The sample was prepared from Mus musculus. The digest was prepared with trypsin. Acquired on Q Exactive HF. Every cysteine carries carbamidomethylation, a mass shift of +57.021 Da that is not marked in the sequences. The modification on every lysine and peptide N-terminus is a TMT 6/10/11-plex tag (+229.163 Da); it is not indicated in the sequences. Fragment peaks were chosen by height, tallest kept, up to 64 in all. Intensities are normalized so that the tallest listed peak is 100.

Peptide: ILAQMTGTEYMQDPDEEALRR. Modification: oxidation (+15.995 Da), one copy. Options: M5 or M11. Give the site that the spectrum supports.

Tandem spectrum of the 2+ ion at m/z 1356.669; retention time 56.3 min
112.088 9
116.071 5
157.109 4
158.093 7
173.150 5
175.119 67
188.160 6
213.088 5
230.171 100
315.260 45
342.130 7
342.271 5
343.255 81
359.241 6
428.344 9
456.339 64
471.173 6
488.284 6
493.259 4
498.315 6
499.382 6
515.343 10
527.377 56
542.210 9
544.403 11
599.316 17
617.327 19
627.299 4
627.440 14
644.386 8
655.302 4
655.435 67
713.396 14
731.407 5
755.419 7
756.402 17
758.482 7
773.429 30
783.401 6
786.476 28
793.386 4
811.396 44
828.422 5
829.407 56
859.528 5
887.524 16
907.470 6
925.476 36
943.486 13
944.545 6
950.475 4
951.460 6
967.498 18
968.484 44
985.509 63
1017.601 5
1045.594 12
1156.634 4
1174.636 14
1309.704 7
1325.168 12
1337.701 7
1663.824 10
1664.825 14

The modification is on M11: ILAQMTGTEYM[Oxidation]QDPDEEALRR. Take b5 at 786.476, b6 at 887.524 and b9 at 1174.636: this evidence fits M11 and not M5.

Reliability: 99%
Identified fragments: 175.119: y1 | 515.343: y4 | 644.386: y5 | 773.429: y6 | 985.509: y8 | 343.255: b1 | 456.339: b2 | 527.377: b3 | 655.435: b4 | 786.476: b5 | 887.524: b6 | 944.545: b7 | 1045.594: b8 | 1174.636: b9 | 1337.701: b10 | 157.109: y1-H2O | 158.093: y1-NH3 | 498.315: y4-NH3 | 755.419: y6-H2O | 756.402: y6-NH3 | 967.498: y8-H2O | 968.484: y8-NH3 | 1156.634: b9-H2O | 1663.824: b13-CH4SO | 315.260: a1 | 428.344: a2 | 499.382: a3 | 627.440: a4 | 758.482: a5 | 859.528: a6 | 1017.601: a8 | 1309.704: a10 | 213.088: internal DP | 342.130: internal PDE | 471.173: internal PDEE | 542.210: internal PDEEA | 112.088: imm. R-NH3 | 230.171: tag ion | 1664.825: b13-CH4SO 13C